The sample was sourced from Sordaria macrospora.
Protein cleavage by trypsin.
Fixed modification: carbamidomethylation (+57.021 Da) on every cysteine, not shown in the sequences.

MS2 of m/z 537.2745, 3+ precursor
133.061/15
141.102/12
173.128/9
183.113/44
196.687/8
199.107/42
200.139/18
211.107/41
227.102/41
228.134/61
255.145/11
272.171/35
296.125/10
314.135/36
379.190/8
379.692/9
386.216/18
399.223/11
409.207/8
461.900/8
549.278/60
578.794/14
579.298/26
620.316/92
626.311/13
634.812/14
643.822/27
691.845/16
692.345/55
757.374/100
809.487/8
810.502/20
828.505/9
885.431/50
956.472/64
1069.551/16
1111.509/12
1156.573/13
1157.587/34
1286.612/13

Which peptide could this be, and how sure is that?
INPESLAQHAYNPR 99%

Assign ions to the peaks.
internal PE-CO	199.107
a2	200.139
b2-NH3	211.107
internal PE	227.102
b2	228.134
y2-NH3	255.145
y2	272.171
internal PES-H2O	296.125
internal PES	314.135
y6²⁺	379.190
y3	386.216
y4	549.278
y10²⁺	578.794
y5	620.316
internal PESLAQ	626.311
y11-NH3²⁺	634.812
y12²⁺	691.845
y6	757.374
y7	885.431
y8	956.472
y9	1069.551
y10	1156.573

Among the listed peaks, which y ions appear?
y2, y3, y4, y5, y6, y7, y8, y9, y10 and y12.

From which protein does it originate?
N-acetyltransferase domain-containing protein (SMACR_03288, A0A8S9A1L5), residues 113 to 126.